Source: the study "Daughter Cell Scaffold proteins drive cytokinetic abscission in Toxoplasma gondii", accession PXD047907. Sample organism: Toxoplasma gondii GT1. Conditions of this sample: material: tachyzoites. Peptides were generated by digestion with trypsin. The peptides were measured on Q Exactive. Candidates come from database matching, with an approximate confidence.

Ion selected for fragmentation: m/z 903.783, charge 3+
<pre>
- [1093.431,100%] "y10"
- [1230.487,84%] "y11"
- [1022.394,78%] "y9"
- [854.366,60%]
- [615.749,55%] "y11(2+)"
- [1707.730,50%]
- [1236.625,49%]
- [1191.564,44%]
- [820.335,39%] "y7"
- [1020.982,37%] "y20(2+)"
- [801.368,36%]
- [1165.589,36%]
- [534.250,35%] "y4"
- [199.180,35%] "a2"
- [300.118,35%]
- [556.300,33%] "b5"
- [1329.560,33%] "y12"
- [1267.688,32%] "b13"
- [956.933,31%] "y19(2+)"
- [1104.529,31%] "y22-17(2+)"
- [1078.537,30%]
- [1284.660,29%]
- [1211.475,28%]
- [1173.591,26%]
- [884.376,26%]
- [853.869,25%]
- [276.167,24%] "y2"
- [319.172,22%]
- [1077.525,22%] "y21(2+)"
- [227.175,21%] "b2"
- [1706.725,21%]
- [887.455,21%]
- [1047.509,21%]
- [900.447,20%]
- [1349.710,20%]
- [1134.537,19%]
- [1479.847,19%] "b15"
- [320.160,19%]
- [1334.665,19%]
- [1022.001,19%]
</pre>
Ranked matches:
#1 LIEEALKEAAAGAIVHASDNGDEETR (high)
PTMs: none | Bonds covered: 12 of 25 | Protein match: FUSE-binding protein 2 / KH-type splicing regulatory protein (TGGT1_216670, S7VUJ0) | Location: 811-836 | Taxon: Toxoplasma gondii | Stretches of unproven order: E3-A5, E8-A13, S18-D19, N20-D22, T25-R26